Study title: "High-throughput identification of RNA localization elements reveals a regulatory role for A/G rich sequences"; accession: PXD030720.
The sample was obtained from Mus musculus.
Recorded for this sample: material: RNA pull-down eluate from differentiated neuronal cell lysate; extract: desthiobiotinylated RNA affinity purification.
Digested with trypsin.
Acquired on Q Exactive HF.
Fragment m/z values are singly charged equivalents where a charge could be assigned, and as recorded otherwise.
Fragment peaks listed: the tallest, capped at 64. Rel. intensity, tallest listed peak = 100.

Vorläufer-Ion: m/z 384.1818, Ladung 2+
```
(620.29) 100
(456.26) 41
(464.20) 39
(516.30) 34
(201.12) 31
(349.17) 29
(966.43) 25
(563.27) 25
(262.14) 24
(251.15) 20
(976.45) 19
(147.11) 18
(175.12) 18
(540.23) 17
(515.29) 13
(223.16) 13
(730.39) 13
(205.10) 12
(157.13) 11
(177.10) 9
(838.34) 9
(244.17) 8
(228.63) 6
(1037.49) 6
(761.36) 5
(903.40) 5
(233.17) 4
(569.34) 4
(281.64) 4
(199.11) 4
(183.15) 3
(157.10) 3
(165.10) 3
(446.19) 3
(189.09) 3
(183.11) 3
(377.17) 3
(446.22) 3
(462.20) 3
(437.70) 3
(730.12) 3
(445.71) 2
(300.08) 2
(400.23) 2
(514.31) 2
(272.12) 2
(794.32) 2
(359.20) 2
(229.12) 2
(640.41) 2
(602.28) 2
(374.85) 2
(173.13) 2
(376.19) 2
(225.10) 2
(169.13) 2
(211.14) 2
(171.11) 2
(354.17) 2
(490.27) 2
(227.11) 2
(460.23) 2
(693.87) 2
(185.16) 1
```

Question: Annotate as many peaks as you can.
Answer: 147.11: y(1), 262.14: y(2), 349.17: y(3), 464.20: y(4), 563.27: y(5), 620.29: y(6), 205.10: b(2), 446.19: y(4)-H2O, 602.28: y(6)-H2O, 177.10: a(2), 157.10: int(GV), 272.12: int(GVD)

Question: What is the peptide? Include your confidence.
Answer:
1) FGVDSDK	0.99

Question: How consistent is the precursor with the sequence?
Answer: Referenced to the computed m/z of 384.1821, the error is -0.9 ppm.

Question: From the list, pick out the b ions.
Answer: b2.